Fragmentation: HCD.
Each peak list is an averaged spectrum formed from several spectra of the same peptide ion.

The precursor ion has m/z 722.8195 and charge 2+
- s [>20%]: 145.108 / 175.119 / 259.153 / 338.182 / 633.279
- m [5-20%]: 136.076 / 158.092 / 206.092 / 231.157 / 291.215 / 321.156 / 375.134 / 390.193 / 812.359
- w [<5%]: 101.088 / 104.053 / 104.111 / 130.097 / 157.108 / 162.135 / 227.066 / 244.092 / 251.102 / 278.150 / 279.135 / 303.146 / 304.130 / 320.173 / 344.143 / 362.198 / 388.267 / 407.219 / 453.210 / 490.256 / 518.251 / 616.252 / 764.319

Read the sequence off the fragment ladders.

The precursor at m/z 722.8195 with charge 2+ has a neutral mass of 1443.624 Da.

y series | from C-terminus | start H2O + H+ (19.018):
y1 175.119: +156.101 = R
y2 338.182: +163.063 = Y
y3 453.210: +115.028 = D
y ion 812.359: +359.149 = an open gap
Final y -> MH+: 632.27 = an open gap

b ions in order from the N-terminus, measured from a proton (1.007):
b1 259.153: +258.146 = N with the terminal +144.10
b2 390.193: +131.040 = M
b3 518.251: +128.058 = Q
b4 633.279: +115.028 = D
b5 764.319: +131.040 = M

b 764.319 plus y 453.210 differs from the neutral mass plus two protons by 228.11 = a gap that may be D + L/I, or E + V, or M + P (this step gives no order)

Putting the steps together: (itraq4)-NMQDM<228.11>DYR. This is not a full sequence.

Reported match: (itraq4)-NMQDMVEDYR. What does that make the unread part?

VE accounts for the 228.11 gap (calc. 228.111).
Calculated mass 1443.624 Da; observed 1443.624 Da.

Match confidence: 0.99
Marked peaks: y2 (338.182); y1 (175.119); b1 (259.153); cleaved tag (145.108); b4 (633.279); imm(Y) (136.076); y2-NH3 (321.156); y1-NH3 (158.092); b2 (390.193); y6 (812.359); a1 (231.157); int MQD (375.134); b3 (518.251); b5 (764.319); int QD (244.092); a2 (362.198); y3 (453.210); b4-NH3 (616.252); y1-H2O (157.108); imm(M) (104.053); y2-H2O (320.173); int VED (344.143); a3 (490.256)